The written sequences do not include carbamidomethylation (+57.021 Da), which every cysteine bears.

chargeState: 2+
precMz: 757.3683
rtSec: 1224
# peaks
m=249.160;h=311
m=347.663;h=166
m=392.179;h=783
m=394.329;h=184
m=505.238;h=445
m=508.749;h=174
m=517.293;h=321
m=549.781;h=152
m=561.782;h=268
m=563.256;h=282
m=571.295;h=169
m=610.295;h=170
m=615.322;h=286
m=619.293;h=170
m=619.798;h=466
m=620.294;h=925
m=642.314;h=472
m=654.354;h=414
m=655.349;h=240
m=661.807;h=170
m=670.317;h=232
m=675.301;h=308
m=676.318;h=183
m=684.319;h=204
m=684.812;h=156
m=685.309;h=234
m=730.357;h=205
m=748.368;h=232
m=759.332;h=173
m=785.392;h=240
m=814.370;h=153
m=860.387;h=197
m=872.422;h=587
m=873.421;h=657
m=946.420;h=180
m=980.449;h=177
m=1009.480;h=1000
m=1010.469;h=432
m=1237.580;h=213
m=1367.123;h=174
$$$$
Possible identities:
- YLDIHSMHQLEK (confidence 0.99)
Mods: none
Formula: C67H104N18O20S
Precursor error: -11.5 ppm
Explained intensity: 59%
Bonds covered: 10 of 11
Measured neutral mass: 1512.722 Da
Residues whose order the peaks leave open: Y1-L2
Labelled peaks: 249.160 = a2 | 392.179 = b3 | 505.238 = y8^2 | 517.293 = y4 | 561.782 = y9^2 | 563.256 = b9^2 | 610.295 = y10-H2O^2 | 619.293 = y10^2 | 619.798 = b10^2 | 642.314 = b5 | 654.354 = y5 | 684.319 = b11^2 | 748.368 = p-H2O^2 | 785.392 = y6 | 860.387 = b7 | 872.422 = y7 | 873.421 = y7 iso1 | 1009.480 = y8 | 1237.580 = y10

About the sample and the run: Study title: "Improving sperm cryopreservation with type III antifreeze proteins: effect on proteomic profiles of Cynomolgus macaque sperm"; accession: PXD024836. Cleavage enzyme: trypsin. Instrument of acquisition: timsTOF Pro.